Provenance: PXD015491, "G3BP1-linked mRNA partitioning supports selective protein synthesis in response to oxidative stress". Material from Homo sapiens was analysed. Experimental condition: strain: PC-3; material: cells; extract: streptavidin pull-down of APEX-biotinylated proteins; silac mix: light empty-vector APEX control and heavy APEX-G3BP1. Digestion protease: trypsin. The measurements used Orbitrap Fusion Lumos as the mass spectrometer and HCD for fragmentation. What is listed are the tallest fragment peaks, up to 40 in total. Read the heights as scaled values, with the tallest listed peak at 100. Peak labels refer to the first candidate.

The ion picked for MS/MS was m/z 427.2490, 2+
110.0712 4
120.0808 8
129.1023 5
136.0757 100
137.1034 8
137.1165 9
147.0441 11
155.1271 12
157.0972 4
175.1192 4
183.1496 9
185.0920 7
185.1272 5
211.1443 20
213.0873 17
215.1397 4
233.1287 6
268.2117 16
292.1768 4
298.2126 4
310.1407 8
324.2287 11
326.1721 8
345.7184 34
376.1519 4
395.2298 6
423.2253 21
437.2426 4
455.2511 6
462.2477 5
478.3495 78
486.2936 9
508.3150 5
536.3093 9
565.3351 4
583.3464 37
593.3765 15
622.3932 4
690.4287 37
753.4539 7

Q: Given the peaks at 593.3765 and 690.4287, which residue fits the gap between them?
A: The gap comes to 97.0522. The residue that fits is proline (P), residue mass 97.0528.

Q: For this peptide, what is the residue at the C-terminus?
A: Lysine (K).

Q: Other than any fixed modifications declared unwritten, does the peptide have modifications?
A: Yes, this peptide has a heavy SILAC label on K7.

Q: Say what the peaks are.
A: 155.1271 = y(1) +K(+8) | 268.2117 = y(2) +I | 478.3495 = y(4) +PL | 593.3765 = y(5) +D | 690.4287 = y(6) +P | 345.7184 = y(6)^2 | 376.1519 = b(3) +YPD | 137.1165 = y(1)-H2O | 233.1287 = a(2) | 183.1496 = internal PL-CO | 185.0920 = internal PD-CO | 211.1443 = internal PL | 213.0873 = internal PD | 310.1407 = internal PDP | 324.2287 = internal PLI | 326.1721 = internal DPL | 423.2253 = internal PDPL | 536.3093 = internal PDPLI | 136.0757 = immonium Y

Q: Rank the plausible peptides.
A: YPDPLIK(+8) - 0.99

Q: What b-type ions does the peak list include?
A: b3.

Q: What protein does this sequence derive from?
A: Small ribosomal subunit protein eS4, X isoform (RPS4X, P62701), residues 149 to 155 (shared; other genes: 1).

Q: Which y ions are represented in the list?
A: y1, y2, y4, y5 and y6.

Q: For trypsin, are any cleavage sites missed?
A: Missed sites: 0.